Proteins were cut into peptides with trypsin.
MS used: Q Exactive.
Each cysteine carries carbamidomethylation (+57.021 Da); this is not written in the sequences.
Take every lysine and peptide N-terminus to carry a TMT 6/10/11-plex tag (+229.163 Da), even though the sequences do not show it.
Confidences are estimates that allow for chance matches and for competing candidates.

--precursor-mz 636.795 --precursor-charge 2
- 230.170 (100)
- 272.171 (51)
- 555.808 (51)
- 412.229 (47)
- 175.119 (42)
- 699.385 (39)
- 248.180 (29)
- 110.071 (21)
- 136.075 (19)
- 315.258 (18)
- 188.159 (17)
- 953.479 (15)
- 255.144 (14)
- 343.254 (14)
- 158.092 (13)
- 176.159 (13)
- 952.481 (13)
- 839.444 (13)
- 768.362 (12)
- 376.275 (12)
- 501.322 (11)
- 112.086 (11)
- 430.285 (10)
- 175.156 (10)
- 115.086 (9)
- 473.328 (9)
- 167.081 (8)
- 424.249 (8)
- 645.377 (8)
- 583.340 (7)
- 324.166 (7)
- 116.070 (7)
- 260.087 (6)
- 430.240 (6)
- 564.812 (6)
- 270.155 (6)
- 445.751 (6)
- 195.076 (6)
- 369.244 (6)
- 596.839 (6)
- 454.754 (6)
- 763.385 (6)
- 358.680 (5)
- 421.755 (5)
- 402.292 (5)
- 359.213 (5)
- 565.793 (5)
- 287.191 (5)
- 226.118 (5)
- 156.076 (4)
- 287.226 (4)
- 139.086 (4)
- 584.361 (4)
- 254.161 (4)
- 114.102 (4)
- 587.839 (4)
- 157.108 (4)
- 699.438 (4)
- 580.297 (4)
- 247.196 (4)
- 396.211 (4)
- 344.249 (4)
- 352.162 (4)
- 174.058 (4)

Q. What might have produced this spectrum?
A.
- ISAM(+15.99)DAS(+79.97)PR (confidence 99%)

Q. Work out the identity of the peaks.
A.
112.086 imm. R-NH3
157.108 y(1)-H2O
158.092 y(1)-NH3
175.119 y(1)
230.170 cleaved tag
254.161 y(2)-H2O
255.144 y(2)-NH3
272.171 y(2)
315.258 a(1)
343.254 b(1)
402.292 a(2)
412.229 y(4)-H3PO4
430.285 b(2)
473.328 a(3)
501.322 b(3)
584.361 b(4)-CH4SO
699.385 b(5)-CH4SO
763.385 b(5)